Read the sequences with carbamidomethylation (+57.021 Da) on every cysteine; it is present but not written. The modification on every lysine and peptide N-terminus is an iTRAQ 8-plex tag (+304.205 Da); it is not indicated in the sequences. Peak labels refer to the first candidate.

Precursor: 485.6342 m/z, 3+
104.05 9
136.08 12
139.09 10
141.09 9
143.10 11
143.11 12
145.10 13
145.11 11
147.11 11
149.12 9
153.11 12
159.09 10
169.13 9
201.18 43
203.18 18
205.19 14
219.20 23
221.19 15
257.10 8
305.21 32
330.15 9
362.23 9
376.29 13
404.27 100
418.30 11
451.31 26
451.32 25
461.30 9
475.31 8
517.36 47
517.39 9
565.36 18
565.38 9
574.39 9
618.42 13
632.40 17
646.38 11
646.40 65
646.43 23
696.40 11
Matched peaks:
mz,ion
451.32,y1 +K
565.36,y2 +N
696.40,y3 +M
404.27,b1 +V
517.36,b2 +L
646.40,b3 +E
376.29,a1
618.42,a3
104.05,immonium M
305.21,tag ion
Suggested sequence: VLELMNK [0.99]
Monoisotopic mass: 1453.8788 Da
Precursor mass error: +1.4 ppm
Intensity explained: 45%
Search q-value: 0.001
Order not shown by the fragments: none

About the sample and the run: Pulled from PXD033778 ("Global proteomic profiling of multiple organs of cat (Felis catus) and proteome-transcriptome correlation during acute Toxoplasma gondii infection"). The sample was taken from Felis catus. Sample details: time: 7 days post-infection. The peptides come from proteins digested with trypsin. Acquisition instrument: TripleTOF 5600.